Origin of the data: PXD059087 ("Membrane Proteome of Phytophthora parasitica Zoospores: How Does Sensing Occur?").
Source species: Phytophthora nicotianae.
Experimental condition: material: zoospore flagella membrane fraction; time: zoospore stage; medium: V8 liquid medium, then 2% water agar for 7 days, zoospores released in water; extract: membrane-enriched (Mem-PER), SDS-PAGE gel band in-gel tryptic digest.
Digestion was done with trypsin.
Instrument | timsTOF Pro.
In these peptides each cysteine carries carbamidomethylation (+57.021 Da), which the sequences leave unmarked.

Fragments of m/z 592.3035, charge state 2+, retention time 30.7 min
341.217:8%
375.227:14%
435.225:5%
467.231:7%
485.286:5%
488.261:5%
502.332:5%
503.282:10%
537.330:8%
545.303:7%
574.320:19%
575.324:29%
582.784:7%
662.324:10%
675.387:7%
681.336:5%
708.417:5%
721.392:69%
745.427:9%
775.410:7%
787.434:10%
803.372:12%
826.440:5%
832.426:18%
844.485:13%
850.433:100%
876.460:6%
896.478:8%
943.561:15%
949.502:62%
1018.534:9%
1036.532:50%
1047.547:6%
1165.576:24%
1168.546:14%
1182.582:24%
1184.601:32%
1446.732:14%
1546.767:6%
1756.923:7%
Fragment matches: [(375.227, "y3"), (503.282, "y4"), (574.320, "y5"), (681.336, "b6"), (721.392, "y6"), (832.426, "y7-H2O"), (850.433, "y7"), (949.502, "y8"), (1018.534, "y9-H2O"), (1036.532, "y9")]
Interpretation: FSVEFAQLDK
Certainty: confident, 99%
Could also be: n/a
Theoretical neutral mass: 1182.5921 Da | Backbone bonds with an ion: 7 of 9
Probable second peptide in the scan: LQVVAVPPFSK (2+, m/z 592.86): b3 341.217, y5 575.324, y7 745.427, y9 943.561